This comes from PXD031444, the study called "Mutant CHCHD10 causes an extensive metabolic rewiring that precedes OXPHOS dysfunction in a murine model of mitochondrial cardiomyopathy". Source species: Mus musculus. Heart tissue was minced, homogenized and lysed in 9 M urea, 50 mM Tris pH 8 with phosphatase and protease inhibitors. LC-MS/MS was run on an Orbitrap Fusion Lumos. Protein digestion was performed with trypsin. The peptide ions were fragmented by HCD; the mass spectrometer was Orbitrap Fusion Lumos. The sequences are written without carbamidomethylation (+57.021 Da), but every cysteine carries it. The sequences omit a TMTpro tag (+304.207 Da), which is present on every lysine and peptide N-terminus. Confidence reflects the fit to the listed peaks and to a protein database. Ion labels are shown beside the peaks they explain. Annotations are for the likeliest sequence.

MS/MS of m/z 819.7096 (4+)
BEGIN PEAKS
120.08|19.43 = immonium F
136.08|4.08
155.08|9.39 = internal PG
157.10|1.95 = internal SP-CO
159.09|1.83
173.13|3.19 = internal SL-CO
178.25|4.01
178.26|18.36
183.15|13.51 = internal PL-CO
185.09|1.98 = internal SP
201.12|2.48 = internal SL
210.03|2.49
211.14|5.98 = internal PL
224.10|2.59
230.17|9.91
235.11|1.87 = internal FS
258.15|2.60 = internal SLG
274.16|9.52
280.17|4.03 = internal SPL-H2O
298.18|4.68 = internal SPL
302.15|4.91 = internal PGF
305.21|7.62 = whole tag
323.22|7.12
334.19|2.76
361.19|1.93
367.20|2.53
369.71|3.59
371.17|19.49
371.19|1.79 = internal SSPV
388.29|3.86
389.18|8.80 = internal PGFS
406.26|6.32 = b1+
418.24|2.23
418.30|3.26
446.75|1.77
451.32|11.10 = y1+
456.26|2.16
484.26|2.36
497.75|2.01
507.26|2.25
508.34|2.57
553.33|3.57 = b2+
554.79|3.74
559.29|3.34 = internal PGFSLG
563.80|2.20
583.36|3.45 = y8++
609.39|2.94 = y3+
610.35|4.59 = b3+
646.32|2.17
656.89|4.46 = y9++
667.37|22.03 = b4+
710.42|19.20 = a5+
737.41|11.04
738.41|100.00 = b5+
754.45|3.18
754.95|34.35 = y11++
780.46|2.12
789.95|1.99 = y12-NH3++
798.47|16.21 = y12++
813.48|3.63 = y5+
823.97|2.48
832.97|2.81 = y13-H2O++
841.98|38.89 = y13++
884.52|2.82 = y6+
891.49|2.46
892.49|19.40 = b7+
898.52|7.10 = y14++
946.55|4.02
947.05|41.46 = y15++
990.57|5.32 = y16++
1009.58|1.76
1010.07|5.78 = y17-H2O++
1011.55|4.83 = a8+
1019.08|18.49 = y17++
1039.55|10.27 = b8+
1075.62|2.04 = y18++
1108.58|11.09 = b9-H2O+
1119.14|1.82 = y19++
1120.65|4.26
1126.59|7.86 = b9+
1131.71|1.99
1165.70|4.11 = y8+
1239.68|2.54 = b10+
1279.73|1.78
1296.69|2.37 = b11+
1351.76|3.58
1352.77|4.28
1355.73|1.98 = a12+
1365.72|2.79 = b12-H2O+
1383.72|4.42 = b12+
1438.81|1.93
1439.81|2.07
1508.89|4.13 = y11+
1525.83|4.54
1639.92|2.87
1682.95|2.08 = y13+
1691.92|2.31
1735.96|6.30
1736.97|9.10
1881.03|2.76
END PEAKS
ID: TFGGAPGFSLGSPLSSPVFPR[Dimethyl]AGFGTK (prob. 85%); else none of these (prob. 15%)
Monoisotopic mass: 3274.8000 Da
Intensity explained: 73%
Backbone bonds with an ion: 21 of 26
Protein match: Desmin (Des, P31001)
Residues: 17-43
Species: Mus musculus